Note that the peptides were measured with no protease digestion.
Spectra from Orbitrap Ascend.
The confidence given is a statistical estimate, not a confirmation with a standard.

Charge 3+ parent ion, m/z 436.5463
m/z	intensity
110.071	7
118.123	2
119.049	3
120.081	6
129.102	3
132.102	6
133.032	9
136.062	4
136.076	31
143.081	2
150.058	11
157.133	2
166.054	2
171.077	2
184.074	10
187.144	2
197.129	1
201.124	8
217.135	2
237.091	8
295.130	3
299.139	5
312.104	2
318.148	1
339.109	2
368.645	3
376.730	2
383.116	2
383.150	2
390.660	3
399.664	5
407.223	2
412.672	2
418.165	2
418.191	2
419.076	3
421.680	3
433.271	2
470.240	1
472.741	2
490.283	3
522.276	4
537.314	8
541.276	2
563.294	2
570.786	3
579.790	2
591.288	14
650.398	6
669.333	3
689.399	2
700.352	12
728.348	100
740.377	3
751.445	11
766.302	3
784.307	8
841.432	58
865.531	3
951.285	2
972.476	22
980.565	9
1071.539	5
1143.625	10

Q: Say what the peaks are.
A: 150.06 = y1 +M; 237.09 = y2 +S; 591.29 = b5; 728.35 = b6 +H; 841.43 = b7 +I; 972.48 = b8 +M; 1071.54 = b9 +V; 579.79 = b10++ +S; 318.15 = y3-H2O; 570.79 = b10-H2O++; 563.29 = a5; 700.35 = a6; 110.07 = imm. H; 136.08 = imm. Y

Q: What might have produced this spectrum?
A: {"RPSSYHIMVSM": "99%"}

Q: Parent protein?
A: Mucin-2 (MUC2, Q02817), residues 486 to 496.